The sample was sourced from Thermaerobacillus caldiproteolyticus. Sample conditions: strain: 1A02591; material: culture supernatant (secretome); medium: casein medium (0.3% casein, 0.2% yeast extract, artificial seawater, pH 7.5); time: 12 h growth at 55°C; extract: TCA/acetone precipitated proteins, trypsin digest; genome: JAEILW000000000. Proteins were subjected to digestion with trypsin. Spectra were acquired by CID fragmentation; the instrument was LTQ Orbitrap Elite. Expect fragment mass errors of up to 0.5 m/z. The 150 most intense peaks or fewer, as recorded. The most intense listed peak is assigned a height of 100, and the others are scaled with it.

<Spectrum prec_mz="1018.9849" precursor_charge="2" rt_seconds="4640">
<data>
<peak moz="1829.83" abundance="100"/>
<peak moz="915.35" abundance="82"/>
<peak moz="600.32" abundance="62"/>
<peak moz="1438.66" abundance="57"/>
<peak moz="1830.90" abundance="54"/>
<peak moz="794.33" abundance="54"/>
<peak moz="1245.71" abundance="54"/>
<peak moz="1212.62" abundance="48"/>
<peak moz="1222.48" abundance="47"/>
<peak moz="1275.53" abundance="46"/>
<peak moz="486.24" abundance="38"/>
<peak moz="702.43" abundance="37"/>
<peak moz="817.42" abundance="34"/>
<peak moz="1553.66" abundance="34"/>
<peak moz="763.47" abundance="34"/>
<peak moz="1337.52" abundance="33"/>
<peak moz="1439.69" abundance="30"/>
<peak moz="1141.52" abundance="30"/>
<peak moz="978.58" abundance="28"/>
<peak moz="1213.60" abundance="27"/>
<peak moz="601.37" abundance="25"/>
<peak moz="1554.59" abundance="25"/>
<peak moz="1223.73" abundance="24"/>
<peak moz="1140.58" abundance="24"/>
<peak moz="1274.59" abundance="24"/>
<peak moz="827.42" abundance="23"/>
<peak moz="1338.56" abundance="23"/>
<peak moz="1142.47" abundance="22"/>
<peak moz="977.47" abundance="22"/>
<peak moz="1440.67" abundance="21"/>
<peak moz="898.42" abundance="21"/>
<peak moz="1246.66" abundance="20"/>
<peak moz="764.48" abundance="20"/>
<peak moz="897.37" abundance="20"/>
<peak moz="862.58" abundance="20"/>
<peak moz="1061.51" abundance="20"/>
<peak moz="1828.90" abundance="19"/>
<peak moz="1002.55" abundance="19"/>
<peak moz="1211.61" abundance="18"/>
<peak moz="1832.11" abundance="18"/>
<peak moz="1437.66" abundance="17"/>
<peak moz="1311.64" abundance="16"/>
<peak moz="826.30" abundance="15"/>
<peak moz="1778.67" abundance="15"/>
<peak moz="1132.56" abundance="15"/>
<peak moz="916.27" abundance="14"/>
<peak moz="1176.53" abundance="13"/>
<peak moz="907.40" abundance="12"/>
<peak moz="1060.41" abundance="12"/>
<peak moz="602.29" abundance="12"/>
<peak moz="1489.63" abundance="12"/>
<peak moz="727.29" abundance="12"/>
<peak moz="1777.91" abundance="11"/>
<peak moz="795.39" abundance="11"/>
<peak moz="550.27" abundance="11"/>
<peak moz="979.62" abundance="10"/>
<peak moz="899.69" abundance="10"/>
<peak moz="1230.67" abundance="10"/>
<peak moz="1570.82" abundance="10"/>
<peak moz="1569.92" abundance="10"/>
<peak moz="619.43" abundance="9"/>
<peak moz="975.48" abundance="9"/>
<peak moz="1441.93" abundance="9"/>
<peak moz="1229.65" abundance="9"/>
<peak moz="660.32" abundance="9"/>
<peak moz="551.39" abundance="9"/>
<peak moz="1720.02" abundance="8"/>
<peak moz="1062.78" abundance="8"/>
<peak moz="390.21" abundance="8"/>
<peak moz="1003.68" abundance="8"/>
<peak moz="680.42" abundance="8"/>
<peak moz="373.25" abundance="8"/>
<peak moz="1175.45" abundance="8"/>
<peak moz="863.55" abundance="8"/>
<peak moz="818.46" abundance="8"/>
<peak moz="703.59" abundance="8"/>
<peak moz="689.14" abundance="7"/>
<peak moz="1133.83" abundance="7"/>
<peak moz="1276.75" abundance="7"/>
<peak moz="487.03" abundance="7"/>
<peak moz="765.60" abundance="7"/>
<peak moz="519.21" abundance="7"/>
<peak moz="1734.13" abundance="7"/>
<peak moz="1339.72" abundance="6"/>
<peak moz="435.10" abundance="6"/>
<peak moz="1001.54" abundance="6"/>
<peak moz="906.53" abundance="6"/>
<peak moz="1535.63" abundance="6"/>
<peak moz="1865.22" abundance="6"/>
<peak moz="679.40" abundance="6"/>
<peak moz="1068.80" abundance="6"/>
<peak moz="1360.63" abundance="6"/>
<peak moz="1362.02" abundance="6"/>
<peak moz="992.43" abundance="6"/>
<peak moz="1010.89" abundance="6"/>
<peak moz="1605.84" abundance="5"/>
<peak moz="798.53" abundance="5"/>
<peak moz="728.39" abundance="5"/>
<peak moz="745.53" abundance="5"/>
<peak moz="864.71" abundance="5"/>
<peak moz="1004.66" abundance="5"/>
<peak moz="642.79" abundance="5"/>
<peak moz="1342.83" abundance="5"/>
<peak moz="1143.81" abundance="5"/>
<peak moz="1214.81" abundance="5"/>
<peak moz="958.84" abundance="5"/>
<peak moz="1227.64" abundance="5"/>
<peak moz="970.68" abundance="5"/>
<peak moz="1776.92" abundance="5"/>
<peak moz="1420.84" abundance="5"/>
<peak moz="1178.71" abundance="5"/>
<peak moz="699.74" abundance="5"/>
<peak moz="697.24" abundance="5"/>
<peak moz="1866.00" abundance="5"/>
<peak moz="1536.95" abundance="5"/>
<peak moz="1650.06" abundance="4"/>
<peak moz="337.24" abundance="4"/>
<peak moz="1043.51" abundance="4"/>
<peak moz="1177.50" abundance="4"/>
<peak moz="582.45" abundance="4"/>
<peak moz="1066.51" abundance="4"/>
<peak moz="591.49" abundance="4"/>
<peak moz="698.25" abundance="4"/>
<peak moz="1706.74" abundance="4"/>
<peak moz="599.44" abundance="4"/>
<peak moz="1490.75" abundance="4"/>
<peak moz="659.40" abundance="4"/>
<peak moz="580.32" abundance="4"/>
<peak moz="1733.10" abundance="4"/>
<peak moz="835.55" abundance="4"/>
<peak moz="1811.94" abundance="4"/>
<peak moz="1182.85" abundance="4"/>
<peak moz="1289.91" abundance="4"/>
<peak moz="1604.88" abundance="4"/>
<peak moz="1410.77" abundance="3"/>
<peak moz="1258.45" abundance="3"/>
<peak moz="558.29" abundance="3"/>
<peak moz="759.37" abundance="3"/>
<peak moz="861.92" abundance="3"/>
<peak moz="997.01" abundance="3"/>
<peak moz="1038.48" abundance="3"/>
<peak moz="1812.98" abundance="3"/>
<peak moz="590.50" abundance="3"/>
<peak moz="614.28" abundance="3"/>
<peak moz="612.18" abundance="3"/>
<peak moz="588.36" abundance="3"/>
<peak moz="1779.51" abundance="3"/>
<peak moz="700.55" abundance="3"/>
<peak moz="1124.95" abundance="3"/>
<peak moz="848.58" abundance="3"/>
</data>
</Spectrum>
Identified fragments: 390.21 y3, 600.32 y5, 763.47 y6, 862.58 y7, 977.47 y8, 1140.58 y9, 1211.61 y10, 1439.69 y12, 1828.90 y15, 915.35 y15²⁺, 727.29 b6, 826.30 b7, 897.37 b8, 1060.41 b9, 1175.45 b10, 1274.59 b11, 1437.66 b12, 1776.92 b15, 373.25 y3-NH3, 486.24 y4-NH3, 1811.94 y15-NH3, 580.32 b5-H2O, 601.37 y5 13C, 728.39 b6 13C, 764.48 y6 13C, 863.55 y7 13C, 1440.67 y12 13C, 1812.98 y15-NH3 13C
Call: AHPYEEVAYDVYPLENK
Confidence: very strong
Alternative assignments: none
Modifications: none; Elemental formula: C94H133N21O30; Theoretical neutral mass: 2035.9527 Da; Precursor error: +1.2 ppm; Matched intensity: 27%; Protein match: GTP cyclohydrolase 1 type 2 homolog (HNR31_000261, A0A7V9Z3R7); Residues: 223-239; Order not fixed by the main ion series: A1-H2, P3-E5, P13-L14, N16-K17